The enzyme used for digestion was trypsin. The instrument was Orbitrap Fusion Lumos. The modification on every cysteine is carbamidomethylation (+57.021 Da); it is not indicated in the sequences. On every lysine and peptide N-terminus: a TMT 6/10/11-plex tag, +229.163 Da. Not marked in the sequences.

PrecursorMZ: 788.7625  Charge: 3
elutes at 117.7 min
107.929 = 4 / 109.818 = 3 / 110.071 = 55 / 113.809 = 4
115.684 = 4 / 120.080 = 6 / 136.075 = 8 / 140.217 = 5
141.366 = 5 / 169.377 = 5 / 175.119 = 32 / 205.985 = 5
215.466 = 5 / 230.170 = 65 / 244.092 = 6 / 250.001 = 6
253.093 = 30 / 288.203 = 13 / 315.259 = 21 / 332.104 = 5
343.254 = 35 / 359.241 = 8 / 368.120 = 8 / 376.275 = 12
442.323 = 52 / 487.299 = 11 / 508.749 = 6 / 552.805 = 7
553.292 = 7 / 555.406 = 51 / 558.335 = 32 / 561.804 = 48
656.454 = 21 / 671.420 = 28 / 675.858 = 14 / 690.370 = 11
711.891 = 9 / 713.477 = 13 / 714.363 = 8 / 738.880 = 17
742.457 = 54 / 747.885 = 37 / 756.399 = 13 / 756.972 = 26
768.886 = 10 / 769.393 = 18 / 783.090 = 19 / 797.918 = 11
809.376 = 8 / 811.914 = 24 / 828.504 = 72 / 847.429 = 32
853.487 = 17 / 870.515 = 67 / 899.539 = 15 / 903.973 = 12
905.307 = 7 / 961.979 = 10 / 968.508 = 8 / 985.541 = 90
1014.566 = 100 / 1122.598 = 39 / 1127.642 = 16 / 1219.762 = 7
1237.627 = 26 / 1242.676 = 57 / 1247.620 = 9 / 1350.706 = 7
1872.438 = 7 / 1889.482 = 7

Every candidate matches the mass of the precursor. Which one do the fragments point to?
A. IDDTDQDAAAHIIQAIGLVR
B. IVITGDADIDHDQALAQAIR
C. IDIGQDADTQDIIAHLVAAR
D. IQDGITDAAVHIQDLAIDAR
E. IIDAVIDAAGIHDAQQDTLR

(B)
Match counts for b and y ions: 2 for A, 31 for B, 3 for C, 5 for D and 3 for E.

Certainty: 0.99
Labelled peaks: 110.07 -> immonium H, 175.12 -> y1+, 230.17 -> intact tag, 244.09 -> int DQ, 253.09 -> int DH, 288.20 -> y2+, 315.26 -> a1+, 343.25 -> b1+, 359.24 -> y3+, 368.12 -> int DHD, 442.32 -> b2+, 487.30 -> y4+, 553.29 -> y10-NH3++, 555.41 -> b3+, 558.34 -> y5+, 561.80 -> y10++, 656.45 -> b4+, 671.42 -> y6+, 675.86 -> y12++, 690.37 -> b11++, 713.48 -> b5+, 738.88 -> b12-H2O++, 742.46 -> y7+, 747.89 -> b12++, 768.89 -> y14++, 769.39 -> y14++ iso1, 783.09 -> prec-NH3+++, 811.91 -> b13++, 828.50 -> b6+, 847.43 -> b14++, 853.49 -> y8-NH3+, 870.52 -> y8+, 899.54 -> b7+, 903.97 -> b15++, 961.98 -> y18++, 968.51 -> y9-NH3+, 985.54 -> y9+, 1014.57 -> b8+, 1122.60 -> y10+, 1127.64 -> b9+, 1237.63 -> y11+, 1242.68 -> b10+, 1350.71 -> y12+